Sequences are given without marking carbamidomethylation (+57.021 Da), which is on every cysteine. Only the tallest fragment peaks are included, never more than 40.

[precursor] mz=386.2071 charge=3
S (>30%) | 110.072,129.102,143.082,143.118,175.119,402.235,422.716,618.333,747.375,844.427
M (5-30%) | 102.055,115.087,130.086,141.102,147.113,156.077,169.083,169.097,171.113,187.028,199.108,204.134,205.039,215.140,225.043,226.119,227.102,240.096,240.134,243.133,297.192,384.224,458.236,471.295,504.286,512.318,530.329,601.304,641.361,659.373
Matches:
1. VAAAPENSNKR	99%
Formula: C47H81N17O17 | Calculated monoisotopic mass: 1155.5996 Da | Precursor mass error: -0.1 ppm | Share of listed intensity explained: 38% | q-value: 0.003 | Residues the ladder does not order: V1-A2, S8-K10
Peak assignments:
175.119	y1 +R
504.286	y4 +SNK
618.333	y5 +N
747.375	y6 +E
844.427	y7 +P
422.716	y7^2
458.236	y8^2 +A
171.113	b2 +VA
601.304	y5-NH3
143.118	a2
240.134	internal AAP
102.055	immonium E

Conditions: The sample under study is from Arabidopsis thaliana. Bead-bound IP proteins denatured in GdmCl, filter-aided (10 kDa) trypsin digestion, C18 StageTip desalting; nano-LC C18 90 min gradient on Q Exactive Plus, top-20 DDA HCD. Enzyme used for proteolysis: trypsin. The fragmentation method was HCD, and the measurements were made on Q Exactive Plus.